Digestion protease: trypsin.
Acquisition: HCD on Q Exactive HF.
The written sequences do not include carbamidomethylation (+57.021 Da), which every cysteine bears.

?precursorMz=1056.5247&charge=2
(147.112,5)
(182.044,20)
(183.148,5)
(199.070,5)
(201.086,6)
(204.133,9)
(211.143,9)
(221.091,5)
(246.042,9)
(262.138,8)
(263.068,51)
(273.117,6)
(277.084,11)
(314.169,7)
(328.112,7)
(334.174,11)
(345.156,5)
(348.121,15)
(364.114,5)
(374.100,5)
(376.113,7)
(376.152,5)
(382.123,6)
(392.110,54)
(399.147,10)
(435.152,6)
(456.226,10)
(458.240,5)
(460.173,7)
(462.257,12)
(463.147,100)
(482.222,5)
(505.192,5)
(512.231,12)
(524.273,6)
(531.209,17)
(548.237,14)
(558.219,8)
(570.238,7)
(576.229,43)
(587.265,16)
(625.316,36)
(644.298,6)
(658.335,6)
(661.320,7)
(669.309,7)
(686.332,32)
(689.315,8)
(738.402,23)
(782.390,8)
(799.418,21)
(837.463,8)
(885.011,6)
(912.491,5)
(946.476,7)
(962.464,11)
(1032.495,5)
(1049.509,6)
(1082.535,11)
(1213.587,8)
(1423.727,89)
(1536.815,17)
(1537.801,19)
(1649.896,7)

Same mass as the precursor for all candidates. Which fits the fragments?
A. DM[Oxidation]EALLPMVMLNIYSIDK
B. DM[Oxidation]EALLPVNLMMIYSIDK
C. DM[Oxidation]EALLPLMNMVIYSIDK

Result: C, DM[Oxidation]EALLPLMNMVIYSIDK. Number of matched b and y ions: 13 for A, 13 for B and 16 for C.

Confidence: near certain, 99%
Fragment assignments: b4 463.147, y12 1423.727, b3 392.110, b2 263.068, b5 576.229, y5 625.316, int PLMNMV 686.332, y6 738.402, y13 1536.815, int PLMNM 587.265, int M[Oxidation]EA 348.121, a5 548.237, b5-CH4SO 512.231, y4 462.257, y9 1082.535, int M[Oxidation]E 277.084, b4-CH4SO 399.147, int PLMN 456.226, int LP 211.143, b5-H2O 558.219, y10 1213.587, y7 837.463, b6 689.315, y2 262.138, b3-CH4SO 328.112, int EAL 314.169, y14 1649.896, a6 661.320, a4 435.152, int EA 201.086, int NMVI 458.240, b2-CH4SO 199.070, y1 147.112, b3-H2O 374.100, int NMV 345.156, a3 364.114, int LP-CO 183.148